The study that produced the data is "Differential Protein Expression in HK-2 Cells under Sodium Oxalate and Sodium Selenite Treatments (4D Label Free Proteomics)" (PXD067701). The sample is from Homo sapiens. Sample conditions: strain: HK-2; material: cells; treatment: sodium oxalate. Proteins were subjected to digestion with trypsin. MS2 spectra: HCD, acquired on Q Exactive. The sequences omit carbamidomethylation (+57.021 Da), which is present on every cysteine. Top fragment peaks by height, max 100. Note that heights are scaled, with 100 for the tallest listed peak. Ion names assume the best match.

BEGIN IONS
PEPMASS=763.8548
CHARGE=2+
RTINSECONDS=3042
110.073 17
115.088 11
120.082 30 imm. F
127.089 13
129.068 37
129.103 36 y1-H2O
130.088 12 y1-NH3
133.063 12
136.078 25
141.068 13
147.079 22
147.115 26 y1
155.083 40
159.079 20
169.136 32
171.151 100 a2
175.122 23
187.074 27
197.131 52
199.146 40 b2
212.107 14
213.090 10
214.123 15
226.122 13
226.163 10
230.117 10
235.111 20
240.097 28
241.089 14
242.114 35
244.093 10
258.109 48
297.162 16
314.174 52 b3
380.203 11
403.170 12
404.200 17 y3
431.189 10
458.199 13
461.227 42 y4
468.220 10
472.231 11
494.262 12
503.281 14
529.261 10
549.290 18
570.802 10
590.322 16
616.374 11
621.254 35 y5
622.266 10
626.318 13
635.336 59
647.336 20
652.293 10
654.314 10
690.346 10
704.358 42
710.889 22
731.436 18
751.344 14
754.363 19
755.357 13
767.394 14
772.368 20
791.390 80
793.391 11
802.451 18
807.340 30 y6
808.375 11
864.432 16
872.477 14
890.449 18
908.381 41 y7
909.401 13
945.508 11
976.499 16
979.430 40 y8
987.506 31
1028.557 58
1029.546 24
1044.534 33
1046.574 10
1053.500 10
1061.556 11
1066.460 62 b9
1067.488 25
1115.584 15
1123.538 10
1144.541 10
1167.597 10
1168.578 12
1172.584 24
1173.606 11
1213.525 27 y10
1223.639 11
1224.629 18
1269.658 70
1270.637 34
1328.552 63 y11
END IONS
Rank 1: VVDFSATWCGPCK [0.99]
PTMs: only the fixed ones
Calculated monoisotopic mass: 1525.6694 Da
Explained intensity: 28%
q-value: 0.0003
Source protein: Thioredoxin (TXN, P10599)
Taxon: Homo sapiens
Measured neutral mass: 1525.695 Da
Order not shown by the fragments: F4-S5, P11-C12